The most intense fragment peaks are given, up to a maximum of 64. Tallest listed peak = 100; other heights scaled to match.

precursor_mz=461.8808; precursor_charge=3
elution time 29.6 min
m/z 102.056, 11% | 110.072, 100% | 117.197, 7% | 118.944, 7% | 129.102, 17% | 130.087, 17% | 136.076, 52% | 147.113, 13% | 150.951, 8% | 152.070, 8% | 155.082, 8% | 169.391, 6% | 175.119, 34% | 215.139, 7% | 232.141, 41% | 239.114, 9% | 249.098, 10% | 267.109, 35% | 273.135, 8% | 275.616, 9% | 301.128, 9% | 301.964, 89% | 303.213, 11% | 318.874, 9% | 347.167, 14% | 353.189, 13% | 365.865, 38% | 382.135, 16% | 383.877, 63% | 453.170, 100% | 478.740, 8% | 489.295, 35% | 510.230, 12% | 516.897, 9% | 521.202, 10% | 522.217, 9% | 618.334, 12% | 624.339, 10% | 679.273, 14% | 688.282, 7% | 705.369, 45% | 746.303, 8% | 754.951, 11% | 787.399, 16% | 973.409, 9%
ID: HEDAPESEWKR
Confidence: very high
Lower-ranked matches: -
Mods: none; Molecular formula: C59H86N18O21; Precursor mass error: -0.7 ppm; Bond coverage: 9 of 10; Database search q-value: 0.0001
Identified fragments: 175.119 (y1) | 303.213 (y2) | 489.295 (y3) | 618.334 (y4) | 705.369 (y5) | 353.189 (y5++) | 267.109 (b2) | 382.135 (b3) | 453.170 (b4) | 275.616 (b5++) | 679.273 (b6) | 249.098 (b2-H2O) | 239.114 (a2) | 102.056 (immonium E) | 110.072 (immonium H)

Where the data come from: Organism(s): Arabidopsis thaliana. Sample details: strain: Columbia-0; genotype: wild type. The proteins underwent trypsin digestion. Acquisition: HCD on Q Exactive HF.